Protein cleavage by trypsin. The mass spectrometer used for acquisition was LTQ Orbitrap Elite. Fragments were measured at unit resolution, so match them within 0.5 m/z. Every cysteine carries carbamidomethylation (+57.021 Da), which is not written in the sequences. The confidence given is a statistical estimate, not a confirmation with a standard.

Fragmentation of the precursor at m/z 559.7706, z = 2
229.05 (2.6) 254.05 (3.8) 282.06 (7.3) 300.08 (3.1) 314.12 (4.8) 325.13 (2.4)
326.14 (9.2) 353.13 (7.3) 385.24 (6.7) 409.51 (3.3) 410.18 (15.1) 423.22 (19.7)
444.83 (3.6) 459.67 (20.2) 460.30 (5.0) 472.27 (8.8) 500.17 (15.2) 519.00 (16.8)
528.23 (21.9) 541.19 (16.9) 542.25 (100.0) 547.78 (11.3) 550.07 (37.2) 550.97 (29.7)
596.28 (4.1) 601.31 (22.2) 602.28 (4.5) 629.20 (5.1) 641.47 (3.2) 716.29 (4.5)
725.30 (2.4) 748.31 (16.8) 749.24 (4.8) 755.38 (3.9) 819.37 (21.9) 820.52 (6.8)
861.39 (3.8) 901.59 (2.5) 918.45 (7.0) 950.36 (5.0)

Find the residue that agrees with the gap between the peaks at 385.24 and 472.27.
The match is serine (S): gap 87.03, residue mass 87.03.

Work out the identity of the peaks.
y3 = 385.24, y4 = 472.27, y5 = 601.31, y6 = 748.31, y7 = 819.37, y7²⁺ = 410.18, y8 = 918.45, y8²⁺ = 459.67, b3 = 300.08, b3-H2O = 282.06, b4-H2O = 353.13, b5-H2O = 500.17, b6-H2O = 629.20, b7-H2O = 716.29, b9-H2O = 950.36, y5 13C = 602.28, y6 13C = 749.24, y7 13C = 820.52

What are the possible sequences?
EAVAM[Oxidation]ESYAK[Label:2H(4)] [very strong]

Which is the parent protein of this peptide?
T-complex protein 1 subunit beta (CCT2, P78371), residues 432 to 441.

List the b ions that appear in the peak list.
b3.